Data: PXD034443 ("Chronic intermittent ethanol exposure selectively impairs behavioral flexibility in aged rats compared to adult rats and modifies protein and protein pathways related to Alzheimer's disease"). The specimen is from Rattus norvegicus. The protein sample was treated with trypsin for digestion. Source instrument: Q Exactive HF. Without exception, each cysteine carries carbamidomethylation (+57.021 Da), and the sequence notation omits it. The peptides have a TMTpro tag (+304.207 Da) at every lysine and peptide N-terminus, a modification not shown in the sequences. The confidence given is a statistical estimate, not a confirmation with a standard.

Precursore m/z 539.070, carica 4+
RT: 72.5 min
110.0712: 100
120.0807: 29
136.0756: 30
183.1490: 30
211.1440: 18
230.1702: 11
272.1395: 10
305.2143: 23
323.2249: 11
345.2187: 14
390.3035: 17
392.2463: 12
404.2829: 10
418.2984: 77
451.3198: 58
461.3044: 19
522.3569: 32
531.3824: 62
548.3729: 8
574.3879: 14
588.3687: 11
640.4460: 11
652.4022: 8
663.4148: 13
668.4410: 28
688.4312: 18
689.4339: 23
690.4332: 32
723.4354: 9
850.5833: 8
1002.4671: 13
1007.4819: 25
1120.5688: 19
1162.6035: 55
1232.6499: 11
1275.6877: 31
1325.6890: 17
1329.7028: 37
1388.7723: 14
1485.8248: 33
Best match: LLHPIIPEQSTFK, carrying a sodium ion in place of a proton (+21.982 Da) at an undetermined site
Match probability: 90%
Other contenders: nothing close
Protein match: Protein SGT1 homolog (Sugt1, B0BN85)
Protein positions: 195-207
Taxon: Rattus norvegicus
Explained peaks: immonium H 110.07; b1 418.30; b2 531.38; y1 451.32; y7 1162.60; y10 1485.82; y8 1275.69; internal PI-CO 183.15; immonium F 120.08; b3 668.44; tag ion 305.21; internal PI 211.14; a1 390.30; y9 1388.77; a3 640.45